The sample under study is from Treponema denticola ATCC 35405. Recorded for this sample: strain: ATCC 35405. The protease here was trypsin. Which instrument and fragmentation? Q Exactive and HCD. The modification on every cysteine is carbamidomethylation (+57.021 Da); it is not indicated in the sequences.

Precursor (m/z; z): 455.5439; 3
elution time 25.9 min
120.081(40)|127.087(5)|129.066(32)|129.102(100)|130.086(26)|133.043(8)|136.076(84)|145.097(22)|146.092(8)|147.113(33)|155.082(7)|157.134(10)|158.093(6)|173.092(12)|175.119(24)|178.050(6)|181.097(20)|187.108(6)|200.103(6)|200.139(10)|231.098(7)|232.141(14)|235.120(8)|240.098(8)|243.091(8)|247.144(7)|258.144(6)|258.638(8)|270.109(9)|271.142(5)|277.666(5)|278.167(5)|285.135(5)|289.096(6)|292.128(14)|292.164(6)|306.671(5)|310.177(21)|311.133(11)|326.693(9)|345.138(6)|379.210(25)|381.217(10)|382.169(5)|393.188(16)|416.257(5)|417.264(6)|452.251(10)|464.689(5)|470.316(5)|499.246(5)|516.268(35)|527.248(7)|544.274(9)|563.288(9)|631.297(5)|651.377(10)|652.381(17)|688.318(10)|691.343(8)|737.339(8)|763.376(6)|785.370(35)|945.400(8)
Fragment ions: 175.119 -> y1; 232.141 -> y2; 379.210 -> y3; 516.268 -> y4; 258.638 -> y4^2; 631.297 -> y5; 688.318 -> y6; 785.370 -> y7; 393.188 -> y7^2; 945.400 -> y8; 292.164 -> b2; 158.093 -> y1-17; 499.246 -> y4-17; 464.689 -> y8-17^2; 270.109 -> internal-PGD; 120.081 -> imm(F); 133.043 -> imm(C(cam)); 136.076 -> imm(Y)
Top candidate: KYQCPGDHFGR
Confidence: 0.99
Runners-up: -
Molecular formula: C59H85N19O17S
Share of listed intensity explained: 38%
Cleavages seen: 9 of 10
Species: Treponema denticola
Order taken from the database: K1-Y2